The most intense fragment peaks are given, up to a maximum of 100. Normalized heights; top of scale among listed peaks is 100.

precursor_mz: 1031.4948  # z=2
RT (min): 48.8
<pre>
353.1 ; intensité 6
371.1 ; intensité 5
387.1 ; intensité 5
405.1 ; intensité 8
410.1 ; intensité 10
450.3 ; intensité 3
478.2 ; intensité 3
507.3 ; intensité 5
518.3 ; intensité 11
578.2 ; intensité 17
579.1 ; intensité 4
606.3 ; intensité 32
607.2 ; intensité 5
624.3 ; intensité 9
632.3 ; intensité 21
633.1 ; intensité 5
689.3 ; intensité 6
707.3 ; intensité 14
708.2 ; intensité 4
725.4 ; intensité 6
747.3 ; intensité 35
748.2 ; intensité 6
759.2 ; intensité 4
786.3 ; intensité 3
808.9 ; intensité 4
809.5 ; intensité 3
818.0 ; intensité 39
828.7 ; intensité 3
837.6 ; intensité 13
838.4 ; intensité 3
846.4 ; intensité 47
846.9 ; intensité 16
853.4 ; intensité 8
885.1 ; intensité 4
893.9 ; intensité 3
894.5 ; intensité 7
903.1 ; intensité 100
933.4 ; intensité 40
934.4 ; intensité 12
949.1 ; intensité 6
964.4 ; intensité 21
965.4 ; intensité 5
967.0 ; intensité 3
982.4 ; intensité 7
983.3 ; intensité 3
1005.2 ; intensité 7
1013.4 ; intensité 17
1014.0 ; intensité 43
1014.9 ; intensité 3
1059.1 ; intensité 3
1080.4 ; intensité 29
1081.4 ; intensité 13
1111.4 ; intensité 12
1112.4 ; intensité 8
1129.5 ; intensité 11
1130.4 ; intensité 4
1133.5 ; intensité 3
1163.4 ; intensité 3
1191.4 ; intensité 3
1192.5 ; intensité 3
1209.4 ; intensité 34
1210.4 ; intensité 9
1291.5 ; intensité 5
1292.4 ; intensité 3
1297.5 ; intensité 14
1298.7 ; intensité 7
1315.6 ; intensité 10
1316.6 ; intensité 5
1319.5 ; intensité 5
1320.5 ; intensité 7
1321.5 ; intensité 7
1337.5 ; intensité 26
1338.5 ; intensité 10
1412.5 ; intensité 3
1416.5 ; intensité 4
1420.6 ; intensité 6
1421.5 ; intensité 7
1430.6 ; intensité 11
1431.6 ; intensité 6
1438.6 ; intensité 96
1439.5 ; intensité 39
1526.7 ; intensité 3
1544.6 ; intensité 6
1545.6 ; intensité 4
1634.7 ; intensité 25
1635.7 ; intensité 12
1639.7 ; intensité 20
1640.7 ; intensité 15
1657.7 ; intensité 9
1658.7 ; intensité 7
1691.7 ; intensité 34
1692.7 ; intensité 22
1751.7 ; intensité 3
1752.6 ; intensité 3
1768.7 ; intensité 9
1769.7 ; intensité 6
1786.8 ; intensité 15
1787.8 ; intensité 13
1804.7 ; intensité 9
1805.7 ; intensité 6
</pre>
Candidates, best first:
1. EQLGPVTQEFWDNLEKE - secure
Calculated monoisotopic mass: 2060.9691 Da | Intensity explained: 81% | Bond coverage: 14 of 16 | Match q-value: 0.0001 | Peptide ends: one end was not made by the enzyme | Order taken from the database: P5-V6, K16-E17
Assigned peaks:
| m/z | ion |
|---|---|
| 405.1 | y3 |
| 518.3 | y4 |
| 632.3 | y5 |
| 747.3 | y6 |
| 933.4 | y7 |
| 1080.4 | y8 |
| 1209.4 | y9 |
| 1337.5 | y10 |
| 1438.6 | y11 |
| 1634.7 | y13 |
| 818.0 | y13++ |
| 1691.7 | y14 |
| 846.4 | y14++ |
| 1804.7 | y15 |
| 903.1 | y15++ |
| 967.0 | y16++ |
| 371.1 | b3 |
| 624.3 | b6 |
| 725.4 | b7 |
| 853.4 | b8 |
| 982.4 | b9 |
| 1129.5 | b10 |
| 1315.6 | b11 |
| 1430.6 | b12 |
| 1544.6 | b13 |
| 1657.7 | b14 |
| 1786.8 | b15 |
| 387.1 | y3-H2O |
| 1191.4 | y9-H2O |
| 1319.5 | y10-H2O |
| 1320.5 | y10-NH3 |
| 1420.6 | y11-H2O |
| 1421.5 | y11-NH3 |
| 837.6 | y14-H2O++ |
| 353.1 | b3-H2O |
| 410.1 | b4-H2O |
| 507.3 | b5-H2O |
| 606.3 | b6-H2O |
| 707.3 | b7-H2O |
| 964.4 | b9-H2O |
| 1111.4 | b10-H2O |
| 1297.5 | b11-H2O |
| 1526.7 | b13-H2O |
| 1639.7 | b14-H2O |
| 1768.7 | b15-H2O |
| 633.1 | y5 13C |
| 708.2 | b7-H2O 13C |
| 748.2 | y6 13C |
| 934.4 | y7 13C |
| 983.3 | b9 13C |
| 1081.4 | y8 13C |
| 1112.4 | b10-H2O 13C |
| 1130.4 | b10 13C |
| 1210.4 | y9 13C |
| 1316.6 | b11 13C |
| 1321.5 | y10-NH3 13C |
| 1338.5 | y10 13C |
| 1431.6 | b12 13C |
| 1439.5 | y11 13C |
| 1545.6 | b13 13C |
| 1635.7 | y13 13C |
| 1658.7 | b14 13C |
| 1692.7 | y14 13C |
| 1805.7 | y15 13C |

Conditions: The sample was sourced from Homo sapiens. Digested with trypsin. For these measurements the instrument was LTQ Orbitrap Velos. Fragment tolerance: 0.5 m/z.